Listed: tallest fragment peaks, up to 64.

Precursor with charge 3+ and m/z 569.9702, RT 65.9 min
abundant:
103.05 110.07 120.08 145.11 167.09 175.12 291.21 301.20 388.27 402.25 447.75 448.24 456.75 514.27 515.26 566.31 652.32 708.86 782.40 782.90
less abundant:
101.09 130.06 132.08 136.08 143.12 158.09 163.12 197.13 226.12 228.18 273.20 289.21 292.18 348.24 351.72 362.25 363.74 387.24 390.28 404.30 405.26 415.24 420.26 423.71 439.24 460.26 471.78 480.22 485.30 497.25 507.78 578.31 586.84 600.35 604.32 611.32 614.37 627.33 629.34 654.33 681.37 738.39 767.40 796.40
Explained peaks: 175.12: y1 | 515.26: y4 | 456.75: y7++ | 514.27: y8++ | 652.32: y10++ | 708.86: y11++ | 292.18: b1 | 405.26: b2 | 681.37: b4 | 796.40: b5 | 767.40: b11++ | 158.09: y1-NH3 | 497.25: y4-H2O | 654.33: y5-NH3 | 447.75: y7-H2O++ | 448.24: y7-NH3++ | 226.12: internal PQ | 120.08: immonium F | 145.11: tag ion
Top candidate: [iTRAQ4plex]-FIFEDQIRPQDR, very high, 99%
PTMs: an iTRAQ 4-plex tag on the N-terminus | Formula: C74[13C]3H118N21[15N]O22 | Error: +1.5 ppm | Explained intensity: 45% | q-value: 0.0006 | Protein: Band 3 anion transport protein (SLC4A1, P02730) | Taxon: Homo sapiens | Observed mass: 1706.889 Da | Order not fixed by the main ion series: F3-E4, Q6-R8, P9-D11

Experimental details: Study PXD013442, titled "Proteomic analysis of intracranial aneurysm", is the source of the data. Species of origin: Homo sapiens. The peptides come from proteins digested with trypsin. Acquisition: HCD on LTQ Orbitrap.